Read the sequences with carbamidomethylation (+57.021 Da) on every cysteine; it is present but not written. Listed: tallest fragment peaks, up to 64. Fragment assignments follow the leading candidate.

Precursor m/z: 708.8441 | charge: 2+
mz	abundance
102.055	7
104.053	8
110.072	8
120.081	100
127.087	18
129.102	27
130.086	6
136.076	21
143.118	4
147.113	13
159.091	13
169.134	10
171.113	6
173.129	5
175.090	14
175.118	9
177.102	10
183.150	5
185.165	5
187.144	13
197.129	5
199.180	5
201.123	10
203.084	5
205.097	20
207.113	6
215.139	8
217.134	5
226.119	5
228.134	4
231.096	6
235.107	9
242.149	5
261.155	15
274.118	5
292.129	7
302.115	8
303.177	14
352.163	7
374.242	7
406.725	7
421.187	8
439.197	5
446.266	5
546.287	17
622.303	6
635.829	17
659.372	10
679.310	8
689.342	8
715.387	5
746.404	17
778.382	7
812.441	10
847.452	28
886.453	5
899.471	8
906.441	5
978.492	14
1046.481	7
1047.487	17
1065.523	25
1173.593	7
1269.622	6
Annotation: 120.081 immonium F, 847.452 y8, 129.102 y1-H2O, 1065.523 y10, 205.097 b2, 546.287 y5, 746.404 y7, 261.155 y2, 978.492 y9, 147.113 y1, 177.102 a2, 659.372 y6, 201.123 SL internal, 235.107 FS internal, 104.053 immonium M, 421.187 b4-H2O, 292.129 GFS internal, 374.242 y3, 352.163 b3, 1269.622 y12, 171.113 LG internal, 130.086 y1-NH3, 207.113 FS-CO internal, 274.118 GFS-H2O internal, 439.197 b4, 173.129 SL-CO internal, 228.134 IN internal, 143.118 LG-CO internal
Peptide candidates: {"FGFSMTSLGDINK": "99%"}
Modified residues: none
Explained intensity: 56%
Backbone bonds with an ion: 11 of 12
From protein: Integrin alpha-PS1 (PSYICH_LOCUS12391, A0A9P0D4U8)
Position in protein: 384-396
Organism: Psylliodes chrysocephalus
Order not fixed by the main ion series: G9-D10

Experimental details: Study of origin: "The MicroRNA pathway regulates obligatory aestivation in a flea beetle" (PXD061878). Biological source: Psylliodes chrysocephalus. Sample conditions: material: whole body, adult females (pool of 4). Digestion enzyme: trypsin. Precursors were fragmented using HCD; instrument: Q Exactive.